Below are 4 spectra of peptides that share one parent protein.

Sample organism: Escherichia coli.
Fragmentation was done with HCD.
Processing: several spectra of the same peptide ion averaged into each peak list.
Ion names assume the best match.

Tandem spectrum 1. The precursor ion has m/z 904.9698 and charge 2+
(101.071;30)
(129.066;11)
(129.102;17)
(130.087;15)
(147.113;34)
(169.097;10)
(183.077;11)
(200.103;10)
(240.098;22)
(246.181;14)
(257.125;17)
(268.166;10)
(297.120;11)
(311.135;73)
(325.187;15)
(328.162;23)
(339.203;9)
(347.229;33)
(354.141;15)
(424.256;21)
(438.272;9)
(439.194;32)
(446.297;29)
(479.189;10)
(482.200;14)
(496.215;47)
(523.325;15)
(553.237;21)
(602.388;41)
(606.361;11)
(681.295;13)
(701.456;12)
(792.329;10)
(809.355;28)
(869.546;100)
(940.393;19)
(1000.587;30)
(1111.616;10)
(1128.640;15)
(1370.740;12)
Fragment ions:
147.113	y1
246.181	y2
347.229	y3
446.297	y4
602.388	y6
701.456	y7
869.546	y9
1000.587	y10
1128.640	y11
1370.740	y14
183.077	b2
311.135	b3
439.194	b4
496.215	b5
553.237	b6
681.295	b7
809.355	b8
940.393	b9
129.102	y1-H2O
130.087	y1-NH3
1111.616	y11-NH3
479.189	b5-NH3
792.329	b8-NH3
169.097	PA internal
200.103	AQ internal
257.125	QQ internal
268.166	PAV internal
325.187	PAVG internal
328.162	AQQ internal
424.256	PAVGV internal
523.325	PAVGVV internal
101.071	immonium Q
ID: Q(pyro)AQQGGQQMPAVGVVTVK
Confidence: 99%

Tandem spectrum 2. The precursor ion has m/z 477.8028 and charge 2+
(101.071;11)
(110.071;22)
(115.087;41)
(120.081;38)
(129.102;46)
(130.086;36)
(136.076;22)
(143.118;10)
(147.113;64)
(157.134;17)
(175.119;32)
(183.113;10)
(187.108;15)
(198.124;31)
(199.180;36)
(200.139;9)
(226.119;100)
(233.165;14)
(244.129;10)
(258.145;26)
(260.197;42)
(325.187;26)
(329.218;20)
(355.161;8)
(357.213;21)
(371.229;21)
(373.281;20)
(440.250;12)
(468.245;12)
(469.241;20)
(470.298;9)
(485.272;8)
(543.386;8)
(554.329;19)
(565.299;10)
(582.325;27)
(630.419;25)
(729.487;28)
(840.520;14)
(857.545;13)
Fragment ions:
147.113	y1
260.197	y2
373.281	y3
543.386	y5
630.419	y6
729.487	y7
857.545	y8
226.119	b2
325.187	b3
469.241	b5
582.325	b6
129.102	y1-H2O
130.086	y1-NH3
840.520	y8-NH3
565.299	b6-NH3
198.124	a2
554.329	a6
187.108	VS internal
244.129	VSG internal
258.145	SGI internal
357.213	VSGI internal
371.229	SGII internal
101.071	immonium Q
ID: PQVSGIILK
Confidence: 99%

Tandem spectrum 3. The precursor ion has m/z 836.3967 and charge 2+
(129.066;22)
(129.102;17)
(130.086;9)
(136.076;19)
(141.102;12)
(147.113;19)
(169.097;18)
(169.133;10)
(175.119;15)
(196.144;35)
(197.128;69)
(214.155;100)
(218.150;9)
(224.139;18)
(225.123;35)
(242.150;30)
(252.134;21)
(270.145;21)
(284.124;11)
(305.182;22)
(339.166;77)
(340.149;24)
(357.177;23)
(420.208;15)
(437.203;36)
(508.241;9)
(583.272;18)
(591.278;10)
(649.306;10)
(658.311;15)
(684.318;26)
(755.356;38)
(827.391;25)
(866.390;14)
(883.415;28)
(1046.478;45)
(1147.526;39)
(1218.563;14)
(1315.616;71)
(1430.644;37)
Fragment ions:
147.113	y1
218.150	y2
305.182	y3
420.208	y4
583.272	y5
684.318	y6
755.356	y7
883.415	y8
1046.478	y9
1147.526	y10
1218.563	y11
1315.616	y12
658.311	y12++
1430.644	y13
242.150	b2
357.177	b3
129.102	y1-H2O
130.086	y1-NH3
866.390	y8-NH3
649.306	y12-H2O++
224.139	b2-H2O
225.123	b2-NH3
339.166	b3-H2O
340.149	b3-NH3
437.203	b4-NH3
508.241	b5-NH3
214.155	a2
827.391	parent-H2O++
141.102	PA-CO internal
169.097	PA internal
252.134	PAT-H2O internal
270.145	PAT internal
284.124	DPA internal
136.076	immonium Y
ID: QIDPATYQATYDSAK
Confidence: 99%

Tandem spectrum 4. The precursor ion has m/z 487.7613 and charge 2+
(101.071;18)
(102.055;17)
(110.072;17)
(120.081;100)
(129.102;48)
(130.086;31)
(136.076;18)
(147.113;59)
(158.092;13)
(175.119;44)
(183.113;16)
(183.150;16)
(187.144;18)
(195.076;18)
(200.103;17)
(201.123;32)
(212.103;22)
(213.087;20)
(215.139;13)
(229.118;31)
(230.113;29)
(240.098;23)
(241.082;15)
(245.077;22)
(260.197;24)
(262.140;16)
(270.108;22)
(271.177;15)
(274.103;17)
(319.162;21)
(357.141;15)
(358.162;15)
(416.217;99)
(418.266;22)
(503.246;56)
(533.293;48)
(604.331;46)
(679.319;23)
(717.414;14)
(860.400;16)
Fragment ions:
147.113	y1
260.197	y2
418.266	y4
533.293	y5
604.331	y6
717.414	y7
129.102	y1-H2O
130.086	y1-NH3
201.123	y4-NH3++
240.098	b2-H2O
241.082	b2-NH3
101.071	a1
230.113	a2
274.103	N(deam)GT internal
102.055	immonium E
ID: QELAN(deam)GTLK
Confidence: 99%

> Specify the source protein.
Multidrug efflux pump subunit AcrA (acrA, P0AE06).

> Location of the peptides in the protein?
QAQQGGQQMPAVGVVTVK (29-46), PQVSGIILK (70-78), QIDPATYQATYDSAK (95-109), QELANGTLK (228-236).

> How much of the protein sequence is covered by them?
covered=51; length=397 residues; coverage=13%